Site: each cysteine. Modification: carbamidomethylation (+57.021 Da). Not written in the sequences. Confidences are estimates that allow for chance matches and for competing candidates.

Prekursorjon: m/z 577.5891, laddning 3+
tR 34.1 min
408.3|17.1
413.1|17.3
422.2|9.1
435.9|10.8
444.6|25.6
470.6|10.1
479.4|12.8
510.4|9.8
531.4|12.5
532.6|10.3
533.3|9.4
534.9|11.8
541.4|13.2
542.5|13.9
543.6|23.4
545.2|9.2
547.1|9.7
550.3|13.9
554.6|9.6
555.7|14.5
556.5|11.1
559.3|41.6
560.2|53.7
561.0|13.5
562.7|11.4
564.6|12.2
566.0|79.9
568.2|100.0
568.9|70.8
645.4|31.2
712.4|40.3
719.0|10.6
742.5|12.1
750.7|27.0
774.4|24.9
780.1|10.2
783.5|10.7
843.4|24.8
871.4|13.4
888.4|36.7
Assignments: y4 = 531.4, y5 = 645.4, y6 = 774.4, y7 = 888.4, y8 2+ = 510.4, b6 = 712.4, b7 = 843.4, b7 2+ = 422.2, b9-H2O 2+ = 534.9, b8 2+ or b4-NH3 = 479.4
Peptide: TEK[+8.0142]EDTMNENDNFK[+8.0142]
Est. probability: 99%
Modified residues: a heavy SILAC label on K3 and a heavy SILAC label on K14
Molecular formula: C57[13C]12H107N15[15N]4O30S
Calculated monoisotopic mass: 1729.7436 Da
Precursor error: +1.1 ppm
Explained intensity: 24%
Bond coverage: 5 of 13
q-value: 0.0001
Protein match: Uncharacterized protein (NWMN_0364, A0A0H3K685)
Residues: 112-125
Organism: Staphylococcus aureus
Order not shown by the fragments: T1-T6, D11-K14

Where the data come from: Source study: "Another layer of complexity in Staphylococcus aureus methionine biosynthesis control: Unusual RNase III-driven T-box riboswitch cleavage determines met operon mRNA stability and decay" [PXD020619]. Sample source (organism): Staphylococcus aureus subsp. aureus str. Newman. Digestion enzyme: trypsin. Precursor fragmentation: CID. MS2 resolution: low (0.5 m/z tolerance).